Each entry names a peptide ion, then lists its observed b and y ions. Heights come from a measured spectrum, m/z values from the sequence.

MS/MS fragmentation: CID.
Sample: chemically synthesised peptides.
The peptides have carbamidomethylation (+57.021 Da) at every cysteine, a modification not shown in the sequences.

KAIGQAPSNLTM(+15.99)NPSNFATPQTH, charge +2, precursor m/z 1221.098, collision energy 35
'370.245' '3' b4
'385.183' '2' y3
'482.236' '100' y4
'498.303' '6' b5
'569.341' '45' b6
'583.283' '27' y5
'654.321' '15' y6
'666.393' '3' b7
'671.843' '1' b13++
'753.425' '5' b8
'763.885' '2' b15++
'801.389' '24' y7
'867.468' '11' b9
'894.441' '3' b17++
'915.432' '8' y8
'929.959' '2' b18++
'936.931' '12' y17++
'972.449' '6' y18++
'980.552' '33' b10
'1002.464' '21' y9
'1036.479' '3' y19++
'1064.990' '19' y20++
'1081.600' '27' b11
'1093.039' '6' b21++
'1099.517' '85' y10
'1121.531' '16' y21++
'1143.563' '22' b22++
'1157.050' '8' y22++
'1213.560' '5' y11
'1228.635' '3' b12
'1342.678' '47' b13
'1360.595' '14' y12
'1439.731' '2' b14
'1461.643' '17' y13
'1526.763' '6' b15
'1574.727' '8' y14
'1640.806' '18' b16
'1688.770' '3' y15
'1775.802' '3' y16
'1787.875' '13' b17
'1858.912' '19' b18
'1872.854' '41' y17
'1943.892' '22' y18
'1959.959' '64' b19

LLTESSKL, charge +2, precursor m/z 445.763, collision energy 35
'132.102' '3' y1
'227.175' '36' b2
'260.197' '2' y2
'328.223' '5' b3
'332.679' '5' y6++
'347.229' '2' y3
'380.216' '11' b7++
'389.221' '2' y7++
'434.261' '9' y4
'457.266' '2' b4
'544.298' '2' b5
'563.304' '8' y5
'631.330' '3' b6
'664.351' '100' y6
'759.425' '19' b7
'777.435' '4' y7

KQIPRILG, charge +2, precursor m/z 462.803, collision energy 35
'189.123' '1' y2
'257.161' '6' b2
'278.184' '2' y5++
'312.203' '2' b5++
'334.726' '2' y6++
'368.745' '5' b6++
'370.245' '21' b3
'398.756' '5' y7++
'425.287' '27' b7++
'458.309' '2' y4
'555.361' '83' y5
'668.445' '67' y6
'736.483' '3' b6
'796.504' '100' y7